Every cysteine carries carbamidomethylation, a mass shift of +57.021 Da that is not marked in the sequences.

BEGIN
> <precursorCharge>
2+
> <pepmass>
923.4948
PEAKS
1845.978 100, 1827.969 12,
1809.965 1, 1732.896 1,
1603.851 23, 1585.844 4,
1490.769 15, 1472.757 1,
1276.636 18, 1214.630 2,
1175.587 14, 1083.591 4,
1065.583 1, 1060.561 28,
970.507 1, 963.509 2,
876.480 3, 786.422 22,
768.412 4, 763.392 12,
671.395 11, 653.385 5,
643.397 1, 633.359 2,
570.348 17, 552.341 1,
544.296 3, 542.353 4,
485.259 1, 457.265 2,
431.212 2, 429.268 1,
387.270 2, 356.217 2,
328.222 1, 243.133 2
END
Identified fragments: {"387.270": "y3", "763.392": "y7", "876.480": "y8", "963.509": "y9", "1060.561": "y10", "1175.587": "y11", "1276.636": "y12", "1490.769": "y13", "1603.851": "y14", "1732.896": "y15", "243.133": "b2", "356.217": "b3", "570.348": "b4", "671.395": "b5", "786.422": "b6", "970.507": "b8", "1083.591": "b9", "1214.630": "b10", "1472.757": "y13-H2O", "1585.844": "y14-H2O", "552.341": "b4-H2O", "653.385": "b5-H2O", "768.412": "b6-H2O", "1065.583": "b9-H2O", "328.222": "a3", "542.353": "a4", "643.397": "a5", "1845.978": "p", "429.268": "internal IK(hib)T", "431.212": "internal K(hib)TD", "457.265": "internal EIK(hib)", "544.296": "internal IK(hib)TD"}
Sequence: LEIK(hib)TDPSIMGGMIVR, probability 0.90
Elemental formula: C80H140N20O25S2
Share of listed intensity explained: 95%
Bond coverage: 11 of 15
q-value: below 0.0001
Protein match: ATP synthase peripheral stalk subunit OSCP, mitochondrial (Atp5po, Q9DB20)
Protein's organism: Mus musculus
Measured neutral mass: 1844.975 Da
Residues the ladder does not order: G11-M13, I14-R16

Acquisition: The sample is from Mus musculus. Recorded for this sample: material: kidney. The sample was digested using trypsin. The instrument in this experiment was timsTOF Pro. The peak lists were processed by MaxQuant, which moves fragments of known charge to their 1+ m/z.